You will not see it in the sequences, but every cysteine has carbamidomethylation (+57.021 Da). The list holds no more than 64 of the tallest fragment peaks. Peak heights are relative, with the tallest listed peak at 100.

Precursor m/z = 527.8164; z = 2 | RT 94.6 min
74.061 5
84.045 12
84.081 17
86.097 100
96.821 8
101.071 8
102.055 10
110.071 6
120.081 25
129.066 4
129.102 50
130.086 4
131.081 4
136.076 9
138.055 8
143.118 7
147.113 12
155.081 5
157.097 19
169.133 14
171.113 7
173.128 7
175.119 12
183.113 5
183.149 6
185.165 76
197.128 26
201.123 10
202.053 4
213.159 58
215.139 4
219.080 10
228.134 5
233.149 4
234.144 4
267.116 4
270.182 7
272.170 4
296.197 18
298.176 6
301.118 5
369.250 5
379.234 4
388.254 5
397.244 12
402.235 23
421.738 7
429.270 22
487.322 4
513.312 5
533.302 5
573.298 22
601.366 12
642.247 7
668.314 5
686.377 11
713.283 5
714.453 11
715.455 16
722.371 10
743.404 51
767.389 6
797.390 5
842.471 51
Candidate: LVVGLGNPGTK
Probability correct: 99%
Modified residues: none; Theoretical neutral mass: 1053.6182 Da; Bond coverage: 6 of 10; Order not shown by the fragments: L1-V2, G6-N7, P8-T10
Assignments:
m/z 74.061: Imm-T
m/z 84.081: Imm-K-NH3
m/z 86.097: Imm-L/I
m/z 129.102: y1-H2O
m/z 130.086: y1-NH3
m/z 143.118: internal GL-CO
m/z 147.113: y1
m/z 155.081: internal PG
m/z 157.097: internal VG
m/z 171.113: internal GL
m/z 185.165: a2
m/z 213.159: b2
m/z 228.134: internal GLG
m/z 270.182: internal VGL
m/z 369.250: b4
m/z 402.235: y4
m/z 421.738: y9++
m/z 573.298: y6
m/z 686.377: y7
m/z 743.404: y8
m/z 842.471: y9

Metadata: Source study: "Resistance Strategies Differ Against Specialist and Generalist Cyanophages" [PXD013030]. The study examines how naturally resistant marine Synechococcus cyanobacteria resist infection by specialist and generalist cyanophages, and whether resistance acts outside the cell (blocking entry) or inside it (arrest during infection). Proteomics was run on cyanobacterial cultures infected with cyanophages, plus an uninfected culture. Sample details: organism: Synechococcus; treatment: cyanophage infection. Digested with trypsin. Instrument used: Q Exactive. Fragmentation used: HCD.